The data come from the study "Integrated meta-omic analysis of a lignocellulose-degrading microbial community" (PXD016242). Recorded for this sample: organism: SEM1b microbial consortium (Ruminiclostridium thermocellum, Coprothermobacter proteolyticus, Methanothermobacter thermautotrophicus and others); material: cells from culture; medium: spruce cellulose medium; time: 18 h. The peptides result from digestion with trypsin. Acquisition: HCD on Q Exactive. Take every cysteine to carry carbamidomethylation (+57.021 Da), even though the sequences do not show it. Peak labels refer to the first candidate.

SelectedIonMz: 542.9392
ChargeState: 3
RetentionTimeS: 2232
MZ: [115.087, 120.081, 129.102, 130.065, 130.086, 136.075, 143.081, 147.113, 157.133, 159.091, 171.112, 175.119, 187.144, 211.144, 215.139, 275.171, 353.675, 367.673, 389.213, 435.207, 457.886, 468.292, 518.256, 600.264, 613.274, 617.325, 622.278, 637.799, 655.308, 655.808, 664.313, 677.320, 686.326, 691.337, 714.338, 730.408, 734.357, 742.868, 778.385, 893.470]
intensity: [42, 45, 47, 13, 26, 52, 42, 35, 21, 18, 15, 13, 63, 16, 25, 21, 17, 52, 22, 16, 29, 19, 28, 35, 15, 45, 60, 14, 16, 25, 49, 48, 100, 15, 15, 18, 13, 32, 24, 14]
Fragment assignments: 147.113: y1, 275.171: y3, 389.213: y4, 518.256: y5, 617.325: y6, 730.408: y7, 893.470: y8, 637.799: y11(2+), 686.326: y12(2+), 457.886: y12(3+), 742.868: y13(2+), 778.385: y14(2+), 143.081: b2, 129.102: y1-18, 130.086: y1-17, 677.320: y12-18(2+), 734.357: y13-17(2+), 115.087: a2, 187.144: internal TI-28, 211.144: internal LP, 215.139: internal TI, 136.075: imm. Y
Hits:
* AALPTIEYLVENGAK, carrying a calcium ion in place of two protons (+37.947 Da) at an undetermined site	very likely
Source protein: Phosphoglycerate kinase (pgk, B5Y8I0); Location: 40-54